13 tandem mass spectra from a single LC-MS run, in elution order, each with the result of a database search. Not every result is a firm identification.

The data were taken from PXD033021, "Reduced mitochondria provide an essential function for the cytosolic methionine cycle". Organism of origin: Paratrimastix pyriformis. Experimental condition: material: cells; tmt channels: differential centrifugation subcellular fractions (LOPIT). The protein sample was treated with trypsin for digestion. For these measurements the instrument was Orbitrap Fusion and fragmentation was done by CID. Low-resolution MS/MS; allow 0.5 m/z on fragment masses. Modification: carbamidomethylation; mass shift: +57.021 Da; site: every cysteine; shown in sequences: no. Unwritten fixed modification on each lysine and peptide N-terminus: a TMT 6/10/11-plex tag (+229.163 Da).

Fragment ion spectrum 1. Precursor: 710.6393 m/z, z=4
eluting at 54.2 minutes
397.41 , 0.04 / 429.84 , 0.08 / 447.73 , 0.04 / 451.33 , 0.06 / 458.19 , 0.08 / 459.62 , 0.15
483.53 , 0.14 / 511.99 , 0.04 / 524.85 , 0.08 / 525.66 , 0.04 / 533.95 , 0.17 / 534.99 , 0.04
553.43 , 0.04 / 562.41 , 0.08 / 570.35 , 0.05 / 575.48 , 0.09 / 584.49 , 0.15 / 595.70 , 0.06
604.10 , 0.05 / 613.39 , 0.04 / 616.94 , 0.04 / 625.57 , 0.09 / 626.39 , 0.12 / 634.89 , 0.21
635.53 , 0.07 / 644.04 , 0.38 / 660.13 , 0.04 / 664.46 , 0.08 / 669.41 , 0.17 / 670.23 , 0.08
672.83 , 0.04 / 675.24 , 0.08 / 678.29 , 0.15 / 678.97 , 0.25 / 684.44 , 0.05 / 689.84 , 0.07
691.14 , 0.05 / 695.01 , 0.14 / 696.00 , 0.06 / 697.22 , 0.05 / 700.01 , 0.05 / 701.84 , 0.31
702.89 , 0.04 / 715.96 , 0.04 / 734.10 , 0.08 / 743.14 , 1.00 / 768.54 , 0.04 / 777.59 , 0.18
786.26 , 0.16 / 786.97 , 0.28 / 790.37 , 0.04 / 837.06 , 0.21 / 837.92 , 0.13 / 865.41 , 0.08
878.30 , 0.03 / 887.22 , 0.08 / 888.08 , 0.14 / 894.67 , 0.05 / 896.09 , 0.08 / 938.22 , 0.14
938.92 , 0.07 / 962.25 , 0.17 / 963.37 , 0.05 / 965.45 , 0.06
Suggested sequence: RAPAPATATTTSPTPAAQ[+0.9840]QPPRPAPR
Probability correct: 60%
Runners-up: RAPAPATATTTSPTPAAQQ[+0.9840]PPRPAPR [25%]
Fragment matches under the best match: 483.53 -> b8^2, 533.95 -> b9^2, 584.49 -> b10^2, 634.89 -> b11^2, 644.04 -> y12^2, 678.29 -> b12^2, 743.14 -> y14^2, 777.59 -> b14^2 or y15-H2O^2, 790.37 -> y7, 837.06 -> y16^2, 894.67 -> b7, 938.22 -> y18^2

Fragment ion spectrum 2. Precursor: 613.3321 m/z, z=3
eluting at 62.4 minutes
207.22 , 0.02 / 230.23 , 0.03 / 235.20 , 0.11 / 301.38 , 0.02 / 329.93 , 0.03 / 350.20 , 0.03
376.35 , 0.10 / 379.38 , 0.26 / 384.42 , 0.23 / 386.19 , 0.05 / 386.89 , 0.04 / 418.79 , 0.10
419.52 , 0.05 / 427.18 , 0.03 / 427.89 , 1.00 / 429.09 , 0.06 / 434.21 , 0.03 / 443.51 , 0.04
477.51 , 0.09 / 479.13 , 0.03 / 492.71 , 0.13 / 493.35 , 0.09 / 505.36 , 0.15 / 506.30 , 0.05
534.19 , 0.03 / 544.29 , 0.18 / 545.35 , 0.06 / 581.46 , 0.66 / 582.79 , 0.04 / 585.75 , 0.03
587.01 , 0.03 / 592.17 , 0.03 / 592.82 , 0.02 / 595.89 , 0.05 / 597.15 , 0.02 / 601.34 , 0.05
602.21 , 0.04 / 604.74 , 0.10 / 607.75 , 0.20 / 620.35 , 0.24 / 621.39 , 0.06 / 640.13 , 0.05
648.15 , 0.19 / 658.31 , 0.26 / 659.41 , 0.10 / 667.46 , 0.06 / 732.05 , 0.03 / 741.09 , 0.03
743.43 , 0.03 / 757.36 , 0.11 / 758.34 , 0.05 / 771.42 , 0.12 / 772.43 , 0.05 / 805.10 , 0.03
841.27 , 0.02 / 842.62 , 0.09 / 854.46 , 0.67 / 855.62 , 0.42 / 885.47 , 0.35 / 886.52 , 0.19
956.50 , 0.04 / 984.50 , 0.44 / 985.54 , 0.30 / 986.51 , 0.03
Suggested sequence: GAADGGLNVPHN[+0.9840]EK
Probability correct: 99%
Fragment matches: 376.35 -> y1, 379.38 -> y4^2, 386.19 -> b7^2, 427.89 -> y5^2, 477.51 -> y6^2, 492.71 -> b9^2, 505.36 -> y2, 506.30 -> y2 M+1, 534.19 -> y7^2, 544.29 -> b4, 545.35 -> b4 M+1, 601.34 -> b5, 620.35 -> y3, 621.39 -> y3 M+1, 648.15 -> y10^2, 658.31 -> b6, 659.41 -> b6 M+1, 667.46 -> b12^2, 741.09 -> y12^2, 757.36 -> y4, 758.34 -> y4 M+1, 771.42 -> b7, 772.43 -> b7 M+1, 854.46 -> y5, 855.62 -> y5 M+1, 885.47 -> b8, 886.52 -> b8 M+1, 984.50 -> b9, 985.54 -> b9 M+1

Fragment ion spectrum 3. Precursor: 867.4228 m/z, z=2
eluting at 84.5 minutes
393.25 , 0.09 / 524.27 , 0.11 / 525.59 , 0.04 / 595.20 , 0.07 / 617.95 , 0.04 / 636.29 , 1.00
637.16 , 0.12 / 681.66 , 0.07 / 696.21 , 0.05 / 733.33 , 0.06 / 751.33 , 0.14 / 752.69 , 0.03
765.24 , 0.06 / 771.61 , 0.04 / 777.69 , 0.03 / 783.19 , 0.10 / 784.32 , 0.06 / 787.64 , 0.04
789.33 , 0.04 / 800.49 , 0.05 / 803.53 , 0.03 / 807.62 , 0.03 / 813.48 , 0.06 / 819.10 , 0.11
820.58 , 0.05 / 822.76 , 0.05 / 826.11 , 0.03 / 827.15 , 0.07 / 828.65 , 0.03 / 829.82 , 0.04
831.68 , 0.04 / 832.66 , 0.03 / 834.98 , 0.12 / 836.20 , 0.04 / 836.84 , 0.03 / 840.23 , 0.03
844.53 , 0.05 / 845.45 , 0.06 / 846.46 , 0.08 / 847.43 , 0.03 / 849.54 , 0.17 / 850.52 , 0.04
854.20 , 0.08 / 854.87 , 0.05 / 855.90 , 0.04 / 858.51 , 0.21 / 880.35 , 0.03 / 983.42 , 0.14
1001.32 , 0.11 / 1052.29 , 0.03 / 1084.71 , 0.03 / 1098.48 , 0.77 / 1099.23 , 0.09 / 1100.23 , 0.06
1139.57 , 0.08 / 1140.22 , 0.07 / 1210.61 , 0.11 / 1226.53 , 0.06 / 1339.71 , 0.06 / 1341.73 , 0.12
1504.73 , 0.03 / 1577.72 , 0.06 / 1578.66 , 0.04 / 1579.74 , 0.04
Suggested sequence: YMASTAEN[+0.9840]GALYGR
Probability correct: 99%
Fragment matches: 393.25 -> b1, 524.27 -> b2, 595.20 -> b3, 636.29 -> y6, 637.16 -> y6 M+1, 733.33 -> y7-H2O, 751.33 -> y7, 765.24 -> b5-H2O, 783.19 -> b5, 784.32 -> b5 M+1, 854.20 -> b6, 858.51 -> precursor-H2O^2, 880.35 -> y8, 983.42 -> b7, 1098.48 -> b8, 1139.57 -> y11, 1210.61 -> y12, 1226.53 -> b10, 1339.71 -> b11, 1341.73 -> y13

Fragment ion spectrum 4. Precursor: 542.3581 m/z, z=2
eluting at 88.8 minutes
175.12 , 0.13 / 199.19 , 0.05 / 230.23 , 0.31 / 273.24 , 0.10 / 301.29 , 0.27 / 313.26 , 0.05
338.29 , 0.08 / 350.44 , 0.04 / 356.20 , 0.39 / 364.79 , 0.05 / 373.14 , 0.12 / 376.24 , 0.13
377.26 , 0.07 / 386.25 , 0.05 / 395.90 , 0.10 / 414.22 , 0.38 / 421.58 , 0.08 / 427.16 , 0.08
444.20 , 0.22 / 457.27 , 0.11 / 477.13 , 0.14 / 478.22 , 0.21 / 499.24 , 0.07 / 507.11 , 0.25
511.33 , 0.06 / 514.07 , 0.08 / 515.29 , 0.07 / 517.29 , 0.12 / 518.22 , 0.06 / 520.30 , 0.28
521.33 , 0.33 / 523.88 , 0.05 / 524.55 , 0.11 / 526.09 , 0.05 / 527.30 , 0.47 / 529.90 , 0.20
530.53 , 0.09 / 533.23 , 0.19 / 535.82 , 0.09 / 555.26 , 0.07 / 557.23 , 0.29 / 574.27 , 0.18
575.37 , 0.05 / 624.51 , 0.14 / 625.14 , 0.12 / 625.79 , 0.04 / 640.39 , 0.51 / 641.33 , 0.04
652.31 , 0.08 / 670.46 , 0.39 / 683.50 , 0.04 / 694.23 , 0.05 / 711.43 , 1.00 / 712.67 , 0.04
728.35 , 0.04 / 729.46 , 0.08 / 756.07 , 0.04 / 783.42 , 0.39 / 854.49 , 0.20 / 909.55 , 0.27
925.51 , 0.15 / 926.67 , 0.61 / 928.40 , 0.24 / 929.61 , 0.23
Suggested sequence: ALILAPTR
Probability correct: 50%
Runners-up: ALIIAPTR [50%]
Fragment matches under the best match: 175.12 -> y1, 273.24 -> a1, 301.29 -> b1, 373.14 -> y3, 386.25 -> a2, 414.22 -> b2, 427.16 -> y4-NH3, 444.20 -> y4, 499.24 -> a3, 527.30 -> b3, 533.23 -> precursor-H2O^2, 557.23 -> y5, 640.39 -> b4, 641.33 -> b4 M+1, 652.31 -> y6-H2O, 670.46 -> y6, 683.50 -> a5, 711.43 -> b5, 783.42 -> y7, 909.55 -> b7

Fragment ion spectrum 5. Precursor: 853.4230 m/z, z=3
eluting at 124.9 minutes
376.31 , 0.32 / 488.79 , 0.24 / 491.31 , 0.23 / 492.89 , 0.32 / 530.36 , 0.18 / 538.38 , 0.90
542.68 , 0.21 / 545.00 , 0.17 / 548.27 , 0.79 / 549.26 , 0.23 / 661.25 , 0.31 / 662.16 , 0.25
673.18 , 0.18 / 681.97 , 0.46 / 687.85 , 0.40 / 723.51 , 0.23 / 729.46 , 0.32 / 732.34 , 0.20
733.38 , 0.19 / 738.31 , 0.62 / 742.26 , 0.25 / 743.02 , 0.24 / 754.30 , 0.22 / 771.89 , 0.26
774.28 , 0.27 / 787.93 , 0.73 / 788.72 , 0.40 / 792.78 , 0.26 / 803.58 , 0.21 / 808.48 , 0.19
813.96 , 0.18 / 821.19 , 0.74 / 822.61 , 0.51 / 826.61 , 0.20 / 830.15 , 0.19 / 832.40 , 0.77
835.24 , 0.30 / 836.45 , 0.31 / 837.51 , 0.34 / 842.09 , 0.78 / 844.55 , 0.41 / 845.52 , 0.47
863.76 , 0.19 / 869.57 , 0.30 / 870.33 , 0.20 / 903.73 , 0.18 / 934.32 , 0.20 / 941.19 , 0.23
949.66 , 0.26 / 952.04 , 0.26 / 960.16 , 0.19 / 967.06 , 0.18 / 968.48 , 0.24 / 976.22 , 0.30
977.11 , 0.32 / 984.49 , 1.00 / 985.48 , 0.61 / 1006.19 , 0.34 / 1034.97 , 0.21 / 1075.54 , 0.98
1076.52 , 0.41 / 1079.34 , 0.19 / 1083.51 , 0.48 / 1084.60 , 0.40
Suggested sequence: EADGNM[+15.9949]LVGN[+0.9840]DIVYCLGDK
Probability correct: 85%
Runners-up: EADGN[+0.9840]M[+15.9949]LVGNDIVYCLGDK [10%]
Fragment matches under the best match: 376.31 -> y1, 491.31 -> y2, 492.89 -> y6^2, 548.27 -> y3, 549.26 -> y3 M+1, 661.25 -> y4, 681.97 -> b11^2, 729.46 -> b12-H2O^2, 738.31 -> b12^2, 742.26 -> y11^2, 787.93 -> b13^2, 869.57 -> b14^2, 949.66 -> b15^2, 984.49 -> y6, 985.48 -> y6 M+1, 1006.19 -> b16^2, 1034.97 -> b17^2, 1075.54 -> b8, 1076.52 -> b8 M+1, 1083.51 -> y7, 1084.60 -> y7 M+1

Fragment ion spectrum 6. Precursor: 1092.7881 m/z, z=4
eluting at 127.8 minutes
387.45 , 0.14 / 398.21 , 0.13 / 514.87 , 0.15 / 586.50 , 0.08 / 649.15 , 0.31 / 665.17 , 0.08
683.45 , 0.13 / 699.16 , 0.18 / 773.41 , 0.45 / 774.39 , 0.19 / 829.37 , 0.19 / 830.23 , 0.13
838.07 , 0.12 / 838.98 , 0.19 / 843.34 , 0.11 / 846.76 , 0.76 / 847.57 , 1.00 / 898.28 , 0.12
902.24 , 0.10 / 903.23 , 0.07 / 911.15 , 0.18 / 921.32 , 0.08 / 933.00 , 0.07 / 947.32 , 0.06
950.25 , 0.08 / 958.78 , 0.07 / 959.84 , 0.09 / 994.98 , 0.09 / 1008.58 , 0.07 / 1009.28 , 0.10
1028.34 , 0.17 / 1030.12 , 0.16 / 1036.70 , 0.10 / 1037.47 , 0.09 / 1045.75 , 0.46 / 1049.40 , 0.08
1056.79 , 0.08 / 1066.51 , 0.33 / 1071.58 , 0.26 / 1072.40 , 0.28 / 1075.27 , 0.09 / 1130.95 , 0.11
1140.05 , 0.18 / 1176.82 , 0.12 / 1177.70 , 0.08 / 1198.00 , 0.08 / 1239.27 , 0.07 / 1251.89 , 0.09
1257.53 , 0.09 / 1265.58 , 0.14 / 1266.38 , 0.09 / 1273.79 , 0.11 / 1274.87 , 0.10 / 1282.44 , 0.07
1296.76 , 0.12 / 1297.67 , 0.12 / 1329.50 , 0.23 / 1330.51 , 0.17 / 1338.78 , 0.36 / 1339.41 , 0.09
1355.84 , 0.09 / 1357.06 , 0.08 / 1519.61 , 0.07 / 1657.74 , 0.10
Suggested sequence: IQN[+0.9840]GSLDLGSDGGNVEQTDFPTAQPPTTPGNPGTPGAGDK at M+1
Probability correct: 85%
Fragment matches: 387.45 -> y6^2, 514.87 -> y9^2, 586.50 -> b3, 649.15 -> y12^2, 773.41 -> y6, 774.39 -> y6 M+1, 843.34 -> b6, 846.76 -> y16^2, 911.15 -> y17^2, 1008.58 -> b18^2, 1028.34 -> y9, 1036.70 -> y20-H2O^2, 1045.75 -> y20^2, 1071.58 -> b8, 1176.82 -> y22^2, 1296.76 -> y12, 1355.84 -> y25^2, 1519.61 -> y29^2, 1657.74 -> b15

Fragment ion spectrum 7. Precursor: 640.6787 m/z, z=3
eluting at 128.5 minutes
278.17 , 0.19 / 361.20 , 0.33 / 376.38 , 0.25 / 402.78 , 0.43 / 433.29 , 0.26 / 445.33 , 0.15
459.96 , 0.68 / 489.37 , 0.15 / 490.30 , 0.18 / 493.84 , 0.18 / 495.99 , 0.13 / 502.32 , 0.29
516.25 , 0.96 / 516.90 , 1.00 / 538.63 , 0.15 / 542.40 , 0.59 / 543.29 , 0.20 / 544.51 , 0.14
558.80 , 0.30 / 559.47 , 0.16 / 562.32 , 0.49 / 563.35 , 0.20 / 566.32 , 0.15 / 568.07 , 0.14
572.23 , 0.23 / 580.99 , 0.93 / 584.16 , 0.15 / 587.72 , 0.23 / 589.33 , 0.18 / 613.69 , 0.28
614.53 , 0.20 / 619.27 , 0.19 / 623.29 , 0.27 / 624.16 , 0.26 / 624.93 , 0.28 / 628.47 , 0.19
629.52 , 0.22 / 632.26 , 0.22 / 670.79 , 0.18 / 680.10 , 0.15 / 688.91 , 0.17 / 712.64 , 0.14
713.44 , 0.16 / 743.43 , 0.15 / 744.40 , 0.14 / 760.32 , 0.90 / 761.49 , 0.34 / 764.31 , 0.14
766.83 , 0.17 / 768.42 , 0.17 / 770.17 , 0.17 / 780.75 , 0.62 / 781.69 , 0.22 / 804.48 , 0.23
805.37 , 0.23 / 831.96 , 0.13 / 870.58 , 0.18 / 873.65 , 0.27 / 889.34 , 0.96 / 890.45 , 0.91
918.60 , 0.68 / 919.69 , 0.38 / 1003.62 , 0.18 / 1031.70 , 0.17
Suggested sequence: VVNVYNIENGN[+0.9840]LWR
Probability correct: 40%
Runners-up: VVNVYNIEN[+0.9840]GNLWR [25%]
Fragment matches under the best match: 361.20 -> y2, 445.33 -> y7^2, 516.25 -> b7^2, 542.40 -> b3, 543.29 -> b3 M+1, 558.80 -> y9^2, 580.99 -> b8^2, 589.33 -> y4, 760.32 -> y6, 761.49 -> y6 M+1, 780.75 -> b12^2, 804.48 -> b5, 873.65 -> b13^2, 889.34 -> y7, 918.60 -> b6, 919.69 -> b6 M+1, 1031.70 -> b7

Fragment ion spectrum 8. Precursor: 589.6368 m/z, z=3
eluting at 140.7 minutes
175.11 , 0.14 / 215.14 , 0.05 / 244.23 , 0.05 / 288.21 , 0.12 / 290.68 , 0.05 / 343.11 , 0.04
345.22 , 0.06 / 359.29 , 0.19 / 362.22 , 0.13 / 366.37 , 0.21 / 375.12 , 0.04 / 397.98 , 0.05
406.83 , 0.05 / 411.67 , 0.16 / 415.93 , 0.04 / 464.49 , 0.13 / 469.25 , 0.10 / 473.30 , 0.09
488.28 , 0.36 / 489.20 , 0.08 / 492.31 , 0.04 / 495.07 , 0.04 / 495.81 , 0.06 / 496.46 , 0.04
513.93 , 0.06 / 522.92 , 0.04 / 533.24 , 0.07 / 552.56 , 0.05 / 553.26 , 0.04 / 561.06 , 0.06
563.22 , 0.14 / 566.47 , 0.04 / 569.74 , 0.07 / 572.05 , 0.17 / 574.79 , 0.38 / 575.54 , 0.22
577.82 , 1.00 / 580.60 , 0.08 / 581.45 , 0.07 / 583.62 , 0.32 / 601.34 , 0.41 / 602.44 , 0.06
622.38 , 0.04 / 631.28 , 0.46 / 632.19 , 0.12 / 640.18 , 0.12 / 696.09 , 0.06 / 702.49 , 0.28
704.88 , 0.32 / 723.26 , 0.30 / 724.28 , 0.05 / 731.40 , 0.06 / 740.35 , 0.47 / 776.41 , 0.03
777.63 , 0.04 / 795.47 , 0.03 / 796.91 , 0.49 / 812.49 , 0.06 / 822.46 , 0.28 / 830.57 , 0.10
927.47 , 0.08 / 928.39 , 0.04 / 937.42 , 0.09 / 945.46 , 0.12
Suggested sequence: N[+0.9840]FACVDQTLEALR
Probability correct: 99%
Fragment matches: 175.11 -> y1, 288.21 -> y2, 345.22 -> b1, 359.29 -> y3, 362.22 -> b4^2, 411.67 -> b5^2, 415.93 -> y7^2, 469.25 -> b6^2, 473.30 -> y8^2, 488.28 -> y4, 489.20 -> y4 M+1, 492.31 -> b2, 522.92 -> y9^2, 533.24 -> b7^2, 563.22 -> b3, 574.79 -> b8-H2O^2, 601.34 -> y5, 602.44 -> y5 M+1, 631.28 -> b9-H2O^2, 640.18 -> b9^2, 702.49 -> y6, 704.88 -> b10^2, 723.26 -> b4, 724.28 -> b4 M+1, 731.40 -> b11-H2O^2, 740.35 -> b11^2, 796.91 -> b12^2, 812.49 -> y7-H2O, 822.46 -> b5, 830.57 -> y7, 927.47 -> y8-H2O, 928.39 -> y8-H2O M+1, 937.42 -> b6, 945.46 -> y8

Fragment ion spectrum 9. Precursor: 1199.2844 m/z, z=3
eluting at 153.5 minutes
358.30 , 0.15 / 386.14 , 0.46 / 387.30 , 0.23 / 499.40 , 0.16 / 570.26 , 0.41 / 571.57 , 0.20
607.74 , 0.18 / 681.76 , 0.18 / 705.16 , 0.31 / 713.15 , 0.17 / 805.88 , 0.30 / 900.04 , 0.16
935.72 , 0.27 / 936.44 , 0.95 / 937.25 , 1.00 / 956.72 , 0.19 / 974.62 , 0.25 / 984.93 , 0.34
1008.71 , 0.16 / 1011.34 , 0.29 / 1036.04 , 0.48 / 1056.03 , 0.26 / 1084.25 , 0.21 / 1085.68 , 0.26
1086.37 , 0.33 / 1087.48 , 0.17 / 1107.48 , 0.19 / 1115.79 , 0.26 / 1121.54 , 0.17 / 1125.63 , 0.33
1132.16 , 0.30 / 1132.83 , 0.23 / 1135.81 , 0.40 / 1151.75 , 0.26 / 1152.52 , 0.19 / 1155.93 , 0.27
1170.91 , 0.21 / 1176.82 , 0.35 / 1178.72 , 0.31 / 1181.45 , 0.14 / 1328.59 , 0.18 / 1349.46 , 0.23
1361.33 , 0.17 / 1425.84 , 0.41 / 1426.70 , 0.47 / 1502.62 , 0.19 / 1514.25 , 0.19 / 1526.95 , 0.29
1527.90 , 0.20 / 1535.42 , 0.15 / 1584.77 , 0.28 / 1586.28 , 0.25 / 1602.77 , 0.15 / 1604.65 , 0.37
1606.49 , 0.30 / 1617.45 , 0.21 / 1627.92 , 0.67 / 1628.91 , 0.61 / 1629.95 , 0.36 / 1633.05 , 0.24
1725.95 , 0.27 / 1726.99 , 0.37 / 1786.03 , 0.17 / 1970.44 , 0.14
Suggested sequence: no reliable match

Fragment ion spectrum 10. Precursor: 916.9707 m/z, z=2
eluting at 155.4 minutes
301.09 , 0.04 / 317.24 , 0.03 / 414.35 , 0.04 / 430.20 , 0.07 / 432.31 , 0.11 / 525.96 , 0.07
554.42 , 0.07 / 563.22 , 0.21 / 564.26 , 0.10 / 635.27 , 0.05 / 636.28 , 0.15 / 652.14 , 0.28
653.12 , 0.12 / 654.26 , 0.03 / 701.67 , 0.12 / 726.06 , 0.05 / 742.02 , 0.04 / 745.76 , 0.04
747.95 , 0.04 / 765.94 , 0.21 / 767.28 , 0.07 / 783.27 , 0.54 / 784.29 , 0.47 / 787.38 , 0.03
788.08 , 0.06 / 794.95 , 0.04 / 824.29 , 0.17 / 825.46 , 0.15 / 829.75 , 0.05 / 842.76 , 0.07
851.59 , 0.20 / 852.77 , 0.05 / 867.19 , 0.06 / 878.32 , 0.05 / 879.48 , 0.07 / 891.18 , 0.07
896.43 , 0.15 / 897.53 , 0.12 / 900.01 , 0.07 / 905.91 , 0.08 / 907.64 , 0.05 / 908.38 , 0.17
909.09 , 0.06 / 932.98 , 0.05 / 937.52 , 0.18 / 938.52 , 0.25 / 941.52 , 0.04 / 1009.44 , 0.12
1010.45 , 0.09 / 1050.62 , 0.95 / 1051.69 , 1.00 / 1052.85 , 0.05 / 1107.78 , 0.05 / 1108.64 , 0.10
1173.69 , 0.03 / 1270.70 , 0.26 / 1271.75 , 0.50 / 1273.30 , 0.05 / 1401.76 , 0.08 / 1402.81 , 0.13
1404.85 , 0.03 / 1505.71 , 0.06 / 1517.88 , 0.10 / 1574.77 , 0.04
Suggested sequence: VTSGSYLIGYMDGQL
Probability correct: 99%
Fragment matches: 317.24 -> y3, 414.35 -> y4-H2O, 430.20 -> b2, 432.31 -> y4, 563.22 -> y5, 564.26 -> y5 M+1, 783.27 -> y7, 824.29 -> b6, 878.32 -> y8-H2O, 879.48 -> y8-NH3, 896.43 -> y8, 937.52 -> b7, 1009.44 -> y9, 1010.45 -> y9 M+1, 1050.62 -> b8, 1270.70 -> b10, 1401.76 -> b11

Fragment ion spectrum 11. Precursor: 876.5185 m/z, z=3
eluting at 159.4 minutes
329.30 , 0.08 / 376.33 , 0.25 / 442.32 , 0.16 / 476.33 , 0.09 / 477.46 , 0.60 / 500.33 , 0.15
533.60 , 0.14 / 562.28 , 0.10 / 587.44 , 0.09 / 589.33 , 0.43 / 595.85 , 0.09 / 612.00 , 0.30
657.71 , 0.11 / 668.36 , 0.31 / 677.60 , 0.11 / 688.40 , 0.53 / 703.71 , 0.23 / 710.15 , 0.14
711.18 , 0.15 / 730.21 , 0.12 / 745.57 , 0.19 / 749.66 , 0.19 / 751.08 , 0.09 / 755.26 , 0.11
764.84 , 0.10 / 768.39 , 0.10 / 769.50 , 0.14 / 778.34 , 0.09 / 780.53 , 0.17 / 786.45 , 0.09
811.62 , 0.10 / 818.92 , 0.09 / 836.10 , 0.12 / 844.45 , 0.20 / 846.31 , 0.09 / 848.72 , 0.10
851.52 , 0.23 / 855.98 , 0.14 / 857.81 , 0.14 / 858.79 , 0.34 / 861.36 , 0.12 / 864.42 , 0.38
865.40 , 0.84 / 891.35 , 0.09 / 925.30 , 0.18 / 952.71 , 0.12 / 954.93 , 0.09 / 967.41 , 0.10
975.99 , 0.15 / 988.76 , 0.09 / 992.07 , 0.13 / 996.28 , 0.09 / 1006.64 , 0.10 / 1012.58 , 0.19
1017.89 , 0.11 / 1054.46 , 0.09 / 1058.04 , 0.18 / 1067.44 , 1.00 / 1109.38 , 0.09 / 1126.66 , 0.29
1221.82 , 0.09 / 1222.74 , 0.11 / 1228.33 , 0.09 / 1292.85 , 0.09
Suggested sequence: TAPGAAGVVAVVLANTDLTTVTK
Probability correct: 90%
Fragment matches: 376.33 -> y1, 477.46 -> y2, 562.28 -> b11^2, 612.00 -> b12^2, 668.36 -> b13^2, 677.60 -> y4, 703.71 -> y11^2 or b14^2, 755.26 -> b7, 778.34 -> y5, 811.62 -> b16^2, 975.99 -> b19^2, 1006.64 -> y7, 1067.44 -> b21-H2O^2, 1126.66 -> b22^2, 1221.82 -> y9, 1222.74 -> b12, 1292.85 -> y10

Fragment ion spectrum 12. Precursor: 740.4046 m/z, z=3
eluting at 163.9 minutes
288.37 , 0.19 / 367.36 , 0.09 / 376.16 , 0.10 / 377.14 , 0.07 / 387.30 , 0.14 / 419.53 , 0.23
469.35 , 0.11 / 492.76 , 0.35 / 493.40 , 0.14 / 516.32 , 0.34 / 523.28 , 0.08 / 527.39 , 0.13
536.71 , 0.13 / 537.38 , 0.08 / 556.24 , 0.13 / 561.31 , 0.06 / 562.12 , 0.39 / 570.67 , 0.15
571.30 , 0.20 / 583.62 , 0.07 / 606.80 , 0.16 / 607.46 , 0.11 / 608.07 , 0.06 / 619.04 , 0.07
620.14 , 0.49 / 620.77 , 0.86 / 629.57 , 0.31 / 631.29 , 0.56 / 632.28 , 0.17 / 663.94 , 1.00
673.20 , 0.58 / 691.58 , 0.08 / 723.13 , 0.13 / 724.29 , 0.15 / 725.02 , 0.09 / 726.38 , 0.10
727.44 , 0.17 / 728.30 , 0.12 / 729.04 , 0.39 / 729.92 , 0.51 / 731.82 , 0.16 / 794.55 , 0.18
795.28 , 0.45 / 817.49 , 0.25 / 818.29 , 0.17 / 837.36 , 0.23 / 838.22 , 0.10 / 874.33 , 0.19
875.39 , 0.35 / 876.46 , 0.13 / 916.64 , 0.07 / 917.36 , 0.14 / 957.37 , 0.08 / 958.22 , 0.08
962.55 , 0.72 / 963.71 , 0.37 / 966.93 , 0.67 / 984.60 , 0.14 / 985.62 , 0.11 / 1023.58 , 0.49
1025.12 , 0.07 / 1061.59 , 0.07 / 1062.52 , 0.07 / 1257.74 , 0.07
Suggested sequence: PAASPALFSSVSMLDEVLR
Probability correct: 99%
Fragment matches: 288.37 -> y2, 387.30 -> y3, 469.35 -> b3, 516.32 -> y4, 527.39 -> b9-H2O^2, 536.71 -> b9^2, 556.24 -> b4, 629.57 -> b11^2, 631.29 -> y5, 632.28 -> y5 M+1, 663.94 -> b12-H2O^2, 673.20 -> b12^2, 724.29 -> b6, 726.38 -> y6-H2O, 727.44 -> y6-NH3, 795.28 -> b14^2, 837.36 -> b7, 838.22 -> b7 M+1, 875.39 -> y7, 876.46 -> y7 M+1, 917.36 -> b16^2, 957.37 -> b17-H2O^2, 962.55 -> y8, 963.71 -> y8 M+1, 966.93 -> b17^2, 984.60 -> b8, 1061.59 -> y9, 1257.74 -> b11

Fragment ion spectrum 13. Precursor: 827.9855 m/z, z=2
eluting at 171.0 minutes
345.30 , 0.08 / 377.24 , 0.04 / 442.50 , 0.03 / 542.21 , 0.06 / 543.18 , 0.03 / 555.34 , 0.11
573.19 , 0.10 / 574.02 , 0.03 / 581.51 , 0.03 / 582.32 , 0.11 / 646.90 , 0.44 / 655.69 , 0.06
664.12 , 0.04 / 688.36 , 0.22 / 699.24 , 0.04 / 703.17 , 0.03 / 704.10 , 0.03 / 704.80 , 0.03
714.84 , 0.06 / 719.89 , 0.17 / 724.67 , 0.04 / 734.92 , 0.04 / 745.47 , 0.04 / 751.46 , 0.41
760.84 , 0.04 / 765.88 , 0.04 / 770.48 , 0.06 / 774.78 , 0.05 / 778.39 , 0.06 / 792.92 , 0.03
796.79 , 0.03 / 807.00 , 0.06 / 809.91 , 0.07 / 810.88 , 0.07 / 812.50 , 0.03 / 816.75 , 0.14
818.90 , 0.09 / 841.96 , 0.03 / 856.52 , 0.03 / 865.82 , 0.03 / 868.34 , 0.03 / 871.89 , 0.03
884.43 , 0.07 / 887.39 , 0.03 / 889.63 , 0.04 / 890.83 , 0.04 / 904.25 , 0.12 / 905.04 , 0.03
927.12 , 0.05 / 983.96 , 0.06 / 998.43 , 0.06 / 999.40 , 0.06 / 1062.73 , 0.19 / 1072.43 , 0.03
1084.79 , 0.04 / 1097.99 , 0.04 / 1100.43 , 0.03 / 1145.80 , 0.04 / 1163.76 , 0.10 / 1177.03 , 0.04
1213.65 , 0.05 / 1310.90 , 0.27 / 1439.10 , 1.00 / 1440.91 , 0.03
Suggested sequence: VLLPVPDVTFQPT
Probability correct: 99%
Fragment matches: 345.30 -> y3, 442.50 -> b2, 555.34 -> b3, 751.46 -> b5, 818.90 -> precursor-H2O^2, 887.39 -> y8-NH3, 904.25 -> y8, 1062.73 -> b8, 1145.80 -> b9-H2O, 1163.76 -> b9, 1213.65 -> y11, 1310.90 -> b10, 1439.10 -> b11